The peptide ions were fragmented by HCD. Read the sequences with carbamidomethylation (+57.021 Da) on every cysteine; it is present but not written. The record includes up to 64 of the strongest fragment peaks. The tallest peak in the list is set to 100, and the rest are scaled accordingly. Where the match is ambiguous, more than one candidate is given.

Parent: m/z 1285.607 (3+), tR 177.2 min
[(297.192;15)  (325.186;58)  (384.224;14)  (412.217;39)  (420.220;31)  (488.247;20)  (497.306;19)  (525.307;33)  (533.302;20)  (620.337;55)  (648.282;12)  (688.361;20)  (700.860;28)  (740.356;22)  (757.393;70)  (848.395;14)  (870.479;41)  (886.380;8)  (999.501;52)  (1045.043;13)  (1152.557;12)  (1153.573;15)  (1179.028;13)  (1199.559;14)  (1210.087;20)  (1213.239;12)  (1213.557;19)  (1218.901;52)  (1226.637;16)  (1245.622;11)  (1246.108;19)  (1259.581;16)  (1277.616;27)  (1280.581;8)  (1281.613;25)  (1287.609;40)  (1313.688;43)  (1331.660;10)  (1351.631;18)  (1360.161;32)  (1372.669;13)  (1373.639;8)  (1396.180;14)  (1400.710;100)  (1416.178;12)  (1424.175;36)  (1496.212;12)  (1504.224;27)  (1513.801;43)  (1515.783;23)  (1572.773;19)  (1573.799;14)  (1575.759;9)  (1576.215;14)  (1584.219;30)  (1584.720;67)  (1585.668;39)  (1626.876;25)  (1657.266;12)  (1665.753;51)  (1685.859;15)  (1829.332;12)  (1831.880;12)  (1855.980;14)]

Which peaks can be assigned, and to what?
420.220 (y4), 533.302 (y5), 620.337 (y6), 757.393 (y7), 870.479 (y8), 1226.637 (y11), 1313.688 (y12), 1400.710 (y13), 700.860 (y13 2+), 1513.801 (y14), 1626.876 (y15), 1855.980 (y17), 1152.557 (y21 2+), 1210.087 (y22 2+), 1245.622 (y23 2+), 1331.660 (y25 2+), 1360.161 (y26 2+), 1424.175 (y28 2+), 1504.224 (y29 2+), 1584.219 (y30 2+), 1665.753 (y31 2+), 1218.901 (y34 3+), 412.217 (b4), 525.307 (b5), 688.361 (b6), 848.395 (b7), 740.356 (y7-NH3), 1351.631 (y26-NH3 2+), 1657.266 (y31-NH3 2+), 384.224 (a4), 497.306 (a5), 325.186 (internal PNI), 488.247 (internal PNIY), 648.282 (internal PNIYC), 1584.720 (y30 2+ iso1)

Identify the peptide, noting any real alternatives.
ISPNIYCCGAGTAADTDMTTQLISSNLELHSLSTGR
Estimated confidence: 99%